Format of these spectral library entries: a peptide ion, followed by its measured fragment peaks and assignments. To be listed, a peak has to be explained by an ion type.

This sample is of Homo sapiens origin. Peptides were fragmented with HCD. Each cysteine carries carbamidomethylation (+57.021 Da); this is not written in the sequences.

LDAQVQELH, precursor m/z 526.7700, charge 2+
939.45 : 50 y(8)
824.43 : 48 y(7)
753.39 : 14 y(6)
736.37 : 29 y(6)-NH3
625.33 : 95 y(5)
509.24 : 37 y(4)-NH3
508.25 : 14 y(4)-H2O
428.22 : 13 b(4)
414.20 : 10 DAQV internal
410.21 : 10 b(4)-H2O
398.20 : 35 y(3)
380.20 : 11 y(3)-H2O
357.18 : 21 VQE internal
299.17 : 13 AQV internal
269.16 : 47 y(2)
229.12 : 100 b(2)
201.12 : 57 a(2)
200.10 : 39 AQ internal
156.08 : 75 y(1)
110.07 : 13 H immonium
Certainty: 0.90